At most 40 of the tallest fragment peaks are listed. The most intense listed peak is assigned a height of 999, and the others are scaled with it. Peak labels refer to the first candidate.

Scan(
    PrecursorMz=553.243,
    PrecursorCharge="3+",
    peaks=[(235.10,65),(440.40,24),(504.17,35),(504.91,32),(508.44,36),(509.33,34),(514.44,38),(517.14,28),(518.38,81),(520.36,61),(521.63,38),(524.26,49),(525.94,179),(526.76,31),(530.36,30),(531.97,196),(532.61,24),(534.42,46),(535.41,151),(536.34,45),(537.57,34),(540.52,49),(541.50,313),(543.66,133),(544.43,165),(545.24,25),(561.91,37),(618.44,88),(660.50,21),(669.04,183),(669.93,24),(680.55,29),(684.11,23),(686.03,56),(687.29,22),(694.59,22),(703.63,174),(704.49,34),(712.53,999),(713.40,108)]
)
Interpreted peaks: [(235.10, "b2"), (504.91, "y8²⁺"), (561.91, "y9²⁺"), (618.44, "y10²⁺"), (669.04, "y11²⁺"), (703.63, "y12-H2O²⁺"), (712.53, "y12²⁺")]
Peptide: SM[+15.9949]STLNEKENEM[+15.9949]GR
Match probability: 99%
Next best: n/a
Modified residues: oxidation on M2 and oxidation on M12; Calculated mass: 1656.7083 Da; Share of listed intensity explained: 42%; Bonds covered: 5 of 13; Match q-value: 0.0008; Measured neutral mass: 1656.707 Da

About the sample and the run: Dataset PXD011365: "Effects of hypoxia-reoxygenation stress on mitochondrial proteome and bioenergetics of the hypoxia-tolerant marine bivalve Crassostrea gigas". The sample is from Magallana gigas. Experimental condition: material: gill mitochondria; extract: phosphoprotein-enriched mitochondrial proteins. Digestion was done with trypsin. The fragment scans are low resolution (about ±0.5 m/z).